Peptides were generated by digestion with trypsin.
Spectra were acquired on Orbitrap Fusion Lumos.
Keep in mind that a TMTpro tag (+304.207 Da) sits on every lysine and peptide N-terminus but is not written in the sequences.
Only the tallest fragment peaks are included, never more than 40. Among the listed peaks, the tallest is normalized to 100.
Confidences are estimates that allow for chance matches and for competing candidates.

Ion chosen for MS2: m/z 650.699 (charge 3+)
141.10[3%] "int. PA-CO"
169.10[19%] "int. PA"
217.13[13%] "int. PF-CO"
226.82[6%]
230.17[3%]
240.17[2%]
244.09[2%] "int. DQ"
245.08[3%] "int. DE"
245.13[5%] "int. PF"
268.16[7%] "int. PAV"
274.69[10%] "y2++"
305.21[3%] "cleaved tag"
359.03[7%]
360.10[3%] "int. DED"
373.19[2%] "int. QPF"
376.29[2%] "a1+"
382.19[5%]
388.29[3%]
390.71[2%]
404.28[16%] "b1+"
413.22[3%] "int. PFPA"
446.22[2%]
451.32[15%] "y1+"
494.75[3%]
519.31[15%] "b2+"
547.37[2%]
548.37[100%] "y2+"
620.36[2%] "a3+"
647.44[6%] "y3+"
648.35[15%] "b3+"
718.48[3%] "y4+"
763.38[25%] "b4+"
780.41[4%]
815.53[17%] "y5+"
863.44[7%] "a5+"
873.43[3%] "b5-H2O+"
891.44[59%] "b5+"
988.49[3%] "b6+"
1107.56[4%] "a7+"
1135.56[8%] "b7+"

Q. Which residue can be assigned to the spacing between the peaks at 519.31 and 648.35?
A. A residue mass of 129.04, that of glutamate (E), matches the observed gap of 129.04.

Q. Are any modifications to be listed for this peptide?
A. No, none.

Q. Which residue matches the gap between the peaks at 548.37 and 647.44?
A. Here the gap is 99.07, a match for valine (V) with its residue mass of 99.07.

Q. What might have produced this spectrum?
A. VDEDQPFPAVPK [almost certain]

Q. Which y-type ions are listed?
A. y1, y2, y3, y4 and y5.